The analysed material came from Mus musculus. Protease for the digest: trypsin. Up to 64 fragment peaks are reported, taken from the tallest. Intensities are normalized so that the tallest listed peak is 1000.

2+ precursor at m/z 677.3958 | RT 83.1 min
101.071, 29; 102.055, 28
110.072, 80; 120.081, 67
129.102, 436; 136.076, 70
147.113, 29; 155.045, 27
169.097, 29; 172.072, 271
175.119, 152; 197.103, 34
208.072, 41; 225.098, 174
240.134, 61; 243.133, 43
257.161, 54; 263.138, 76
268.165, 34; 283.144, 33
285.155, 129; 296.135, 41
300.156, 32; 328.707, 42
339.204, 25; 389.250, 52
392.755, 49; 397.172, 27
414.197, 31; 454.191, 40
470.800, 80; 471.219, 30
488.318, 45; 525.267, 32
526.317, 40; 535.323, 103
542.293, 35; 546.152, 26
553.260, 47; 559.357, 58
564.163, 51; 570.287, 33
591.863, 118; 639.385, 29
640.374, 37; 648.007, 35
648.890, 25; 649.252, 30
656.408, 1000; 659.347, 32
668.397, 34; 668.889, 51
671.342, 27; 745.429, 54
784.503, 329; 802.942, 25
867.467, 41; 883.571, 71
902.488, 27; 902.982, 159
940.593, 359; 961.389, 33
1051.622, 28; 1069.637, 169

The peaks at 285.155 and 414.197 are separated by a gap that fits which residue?
The residue mass of glutamate (E) is 129.043, which matches the gap of 129.042.

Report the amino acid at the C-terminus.
Residue: arginine (R).

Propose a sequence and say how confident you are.
GNLEGVKPAVLTR
Match confidence: 0.99
Other candidates: none found

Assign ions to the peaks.
102.055 (E immonium); 155.045 (b2-17); 169.097 (internal-PA); 172.072 (b2); 175.119 (y1); 243.133 (internal-LE); 257.161 (a3); 268.165 (internal-PAV); 285.155 (b3); 300.156 (internal-LEG); 328.707 (y6(2+)); 389.250 (y3); 392.755 (y7(2+)); 397.172 (b4-17); 414.197 (b4); 454.191 (b5-17); 470.800 (y9(2+)); 471.219 (b5); 488.318 (y4); 526.317 (y10-18(2+)); 535.323 (y10(2+)); 542.293 (a6); 553.260 (b6-17); 559.357 (y5); 570.287 (b6); 591.863 (y11(2+)); 639.385 (y6-17); 640.374 (y12-17(2+)); 648.890 (y12(2+)); 656.408 (y6); 668.397 (prec-18(2+)); 668.889 (prec-17(2+)); 784.503 (y7); 883.571 (y8); 940.593 (y9); 1051.622 (y10-18); 1069.637 (y10)

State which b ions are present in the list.
b2, b3, b4, b5 and b6.